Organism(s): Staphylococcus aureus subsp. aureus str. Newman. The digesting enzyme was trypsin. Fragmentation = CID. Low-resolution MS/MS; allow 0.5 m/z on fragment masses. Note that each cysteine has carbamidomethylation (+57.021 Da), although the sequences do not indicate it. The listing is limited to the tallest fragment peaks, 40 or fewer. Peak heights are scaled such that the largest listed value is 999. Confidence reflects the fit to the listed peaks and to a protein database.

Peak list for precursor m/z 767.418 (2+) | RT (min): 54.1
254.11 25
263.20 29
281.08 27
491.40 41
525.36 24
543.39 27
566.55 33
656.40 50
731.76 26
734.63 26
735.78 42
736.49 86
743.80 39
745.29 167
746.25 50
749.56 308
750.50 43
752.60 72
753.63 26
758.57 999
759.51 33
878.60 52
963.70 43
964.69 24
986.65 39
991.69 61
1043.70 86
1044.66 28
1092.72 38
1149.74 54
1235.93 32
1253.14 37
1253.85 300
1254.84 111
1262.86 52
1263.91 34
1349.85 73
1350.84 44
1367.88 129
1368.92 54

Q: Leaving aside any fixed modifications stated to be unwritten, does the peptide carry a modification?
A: Yep: a heavy SILAC label on R1 and a heavy SILAC label on R14.

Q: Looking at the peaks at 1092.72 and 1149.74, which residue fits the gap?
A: The peaks are 57.02 apart, matching glycine (G) with residue mass 57.02.

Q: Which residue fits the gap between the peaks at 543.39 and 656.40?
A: Difference 113.01, in line with leucine or isoleucine (L/I) (residue mass 113.08).

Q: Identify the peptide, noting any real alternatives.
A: R(+10)NPIGSENITGISR(+10) (confidence 99%)

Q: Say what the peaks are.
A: 758.57 = p-H2O^2+, 1253.85 = y12, 1367.88 = y13, 1254.84 = y12 isotope, 736.49 = a7, 1043.70 = y10, 752.60 = y7-H2O, 991.69 = b9, 1149.74 = b11, 1368.92 = y13 isotope, 878.60 = b8, 1262.86 = b12, 656.40 = y6, 963.70 = a9, 491.40 = b4, 986.65 = y9, 1092.72 = b10, 1263.91 = b12 isotope, 1235.93 = y12-H2O, 263.20 = b2-H2O, 1044.66 = y10 isotope, 543.39 = y5, 525.36 = y5-H2O

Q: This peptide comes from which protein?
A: Adenylosuccinate lyase (purB, Q99SX9), residues 269 to 282.

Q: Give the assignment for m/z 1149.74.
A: m/z 1149.74 is b11: the first 11 residues (RNPIGSENITG), charge 1+.

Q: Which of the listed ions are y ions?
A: y5, y6, y9, y10, y12 and y13.